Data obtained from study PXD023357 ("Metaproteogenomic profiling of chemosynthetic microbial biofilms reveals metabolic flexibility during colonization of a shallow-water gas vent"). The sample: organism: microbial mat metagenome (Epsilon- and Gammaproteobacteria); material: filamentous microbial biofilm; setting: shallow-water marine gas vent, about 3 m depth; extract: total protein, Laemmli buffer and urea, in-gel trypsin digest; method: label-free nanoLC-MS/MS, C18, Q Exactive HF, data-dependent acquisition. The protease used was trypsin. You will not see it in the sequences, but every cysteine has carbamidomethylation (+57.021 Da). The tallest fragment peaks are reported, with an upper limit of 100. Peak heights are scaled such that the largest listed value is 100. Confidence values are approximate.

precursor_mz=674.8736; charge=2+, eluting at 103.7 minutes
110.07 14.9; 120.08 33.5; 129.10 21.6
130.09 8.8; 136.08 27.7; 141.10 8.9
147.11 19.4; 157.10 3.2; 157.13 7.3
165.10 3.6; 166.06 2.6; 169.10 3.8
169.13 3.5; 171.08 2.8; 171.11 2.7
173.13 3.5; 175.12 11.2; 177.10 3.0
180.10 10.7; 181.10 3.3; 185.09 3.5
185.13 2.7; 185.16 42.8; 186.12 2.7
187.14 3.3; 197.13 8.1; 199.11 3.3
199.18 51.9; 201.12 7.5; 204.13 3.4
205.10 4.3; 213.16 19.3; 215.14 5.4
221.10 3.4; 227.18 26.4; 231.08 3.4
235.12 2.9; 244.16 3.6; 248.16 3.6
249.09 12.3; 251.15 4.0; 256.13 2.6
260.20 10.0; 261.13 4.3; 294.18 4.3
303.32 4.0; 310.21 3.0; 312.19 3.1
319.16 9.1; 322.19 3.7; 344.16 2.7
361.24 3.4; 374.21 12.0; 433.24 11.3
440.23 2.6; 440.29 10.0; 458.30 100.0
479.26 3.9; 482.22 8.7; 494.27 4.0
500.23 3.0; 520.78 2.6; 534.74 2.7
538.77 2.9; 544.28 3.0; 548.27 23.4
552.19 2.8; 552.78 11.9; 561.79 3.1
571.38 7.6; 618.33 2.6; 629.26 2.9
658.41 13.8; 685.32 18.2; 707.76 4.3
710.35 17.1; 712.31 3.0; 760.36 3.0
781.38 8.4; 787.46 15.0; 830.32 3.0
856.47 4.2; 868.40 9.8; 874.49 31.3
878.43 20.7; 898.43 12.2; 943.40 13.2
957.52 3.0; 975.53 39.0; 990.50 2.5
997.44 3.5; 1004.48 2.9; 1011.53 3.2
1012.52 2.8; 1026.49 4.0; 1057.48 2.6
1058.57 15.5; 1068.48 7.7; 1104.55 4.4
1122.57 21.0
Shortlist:
- LLM(+15.99)TSESIPTLK [0.99]
Modified residues: oxidation on M3; Monoisotopic mass: 1347.7320 Da; Bonds covered: 11 of 11
Peak labels: [(129.10, "y1-H2O"), (130.09, "y1-NH3"), (147.11, "y1"), (171.11, "int PT-CO"), (173.13, "int SI-CO"), (181.10, "int PT-H2O"), (187.14, "int TL-CO"), (197.13, "int TL-H2O"), (199.11, "int PT"), (199.18, "a2"), (201.12, "int SI"), (215.14, "int TL"), (221.10, "int M(+15.99)T-CO"), (227.18, "b2"), (231.08, "int M(+15.99)T-H2O"), (249.09, "int M(+15.99)T"), (260.20, "y2"), (261.13, "int LM(+15.99)"), (294.18, "int IPT-H2O"), (310.21, "b3-CH4SO"), (312.19, "int IPT"), (361.24, "y3"), (374.21, "b3"), (440.29, "y4-H2O"), (458.30, "y4"), (479.26, "y9-H2O^2"), (544.28, "b5-H2O"), (552.78, "y10-H2O^2"), (561.79, "y10^2"), (571.38, "y5"), (618.33, "y11^2"), (658.41, "y6"), (760.36, "b7-H2O"), (787.46, "y7"), (856.47, "y8-H2O"), (874.49, "y8"), (957.52, "y9-H2O"), (975.53, "y9"), (1058.57, "y10-CH4SO"), (1104.55, "y10-H2O"), (1122.57, "y10")]
Probably mixed in: IPGETNTDDLSPASEAFTR [z=3] - y1 175.12, y4 494.27, y6 710.35, y7 781.38, y8 878.43, b9 943.40